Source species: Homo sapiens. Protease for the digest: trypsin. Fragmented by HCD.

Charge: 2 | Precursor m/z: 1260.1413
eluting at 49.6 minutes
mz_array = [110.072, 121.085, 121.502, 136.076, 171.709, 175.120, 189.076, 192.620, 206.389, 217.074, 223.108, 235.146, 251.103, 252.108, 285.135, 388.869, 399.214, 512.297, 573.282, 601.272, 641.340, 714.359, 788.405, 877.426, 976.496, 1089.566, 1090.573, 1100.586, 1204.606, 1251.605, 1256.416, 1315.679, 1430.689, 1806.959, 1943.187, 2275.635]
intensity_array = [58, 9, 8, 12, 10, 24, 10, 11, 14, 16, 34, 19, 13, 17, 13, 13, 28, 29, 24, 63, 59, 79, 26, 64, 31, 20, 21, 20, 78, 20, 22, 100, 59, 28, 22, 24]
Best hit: SYVNHLYVIDSQQALFELSHR
Probability correct: 99%
Calculated monoisotopic mass: 2518.2605 Da
Cleavages seen: 13 of 20
From protein: Rap guanine nucleotide exchange factor 5 (RAPGEF5, Q92565)
Position in protein: 555-575
Species: Homo sapiens
Measured neutral mass: 2518.268 Da
Stretches of unproven order: S1-Y2, V3-H5, S11-Q12, Q13-L15, S19-H20
Annotation:
  175.120 y_1
  399.214 y_3
  512.297 y_4
  641.340 y_5
  788.405 y_6
  1100.586 y_9
  1315.679 y_11
  1430.689 y_12
  251.103 b_2
  601.272 b_5
  714.359 b_6
  877.426 b_7
  976.496 b_8
  1089.566 b_9
  1204.606 b_10
  223.108 a_2
  573.282 a_5
  1251.605 precursor-NH3 2+
  252.108 internal NH
  110.072 imm. H
  136.076 imm. Y
  1090.573 b_9 isotope